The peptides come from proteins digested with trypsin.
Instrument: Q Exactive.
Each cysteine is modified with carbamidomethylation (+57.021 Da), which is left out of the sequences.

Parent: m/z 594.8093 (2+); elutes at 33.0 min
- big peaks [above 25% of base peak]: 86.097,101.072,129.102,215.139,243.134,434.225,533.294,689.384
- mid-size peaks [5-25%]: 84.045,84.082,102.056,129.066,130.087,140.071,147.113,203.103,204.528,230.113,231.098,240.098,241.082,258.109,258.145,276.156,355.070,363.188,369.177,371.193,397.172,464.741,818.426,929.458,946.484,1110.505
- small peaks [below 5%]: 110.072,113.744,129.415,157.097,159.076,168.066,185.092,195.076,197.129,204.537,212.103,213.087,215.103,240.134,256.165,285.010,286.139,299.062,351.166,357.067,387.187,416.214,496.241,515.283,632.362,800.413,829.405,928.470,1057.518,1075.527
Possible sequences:
1. LEQEGVVASEK, probability 99%
Modified residues: none | Formula: C50H85N13O20 | Calculated mass: 1187.6034 Da | Precursor error: +0.6 ppm | Intensity explained: 80% | Bond coverage: 10 of 10 | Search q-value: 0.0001 | Neutral mass: 1187.604 Da
Marked peaks:
84.045 imm E-H2O
84.082 imm K-NH3
86.097 imm L/I
101.072 imm Q
102.056 imm E
129.102 y(1)-H2O
130.087 y(1)-NH3
147.113 y(1)
157.097 GV internal
159.076 AS internal
215.139 a(2)
230.113 EQ-CO internal
240.098 EQ-H2O internal
243.134 b(2)
256.165 GVV internal
258.109 EQ internal
258.145 y(2)-H2O
276.156 y(2)
286.139 EGV internal
363.188 y(3)
371.193 b(3)
387.187 VASE internal
416.214 y(4)-H2O
434.225 y(4)
464.741 y(9)-H2O++
515.283 y(5)-H2O
533.294 y(5)
632.362 y(6)
689.384 y(7)
800.413 y(8)-H2O
818.426 y(8)
928.470 y(9)-H2O
929.458 y(9)-NH3
946.484 y(9)
1057.518 y(10)-H2O
1075.527 y(10)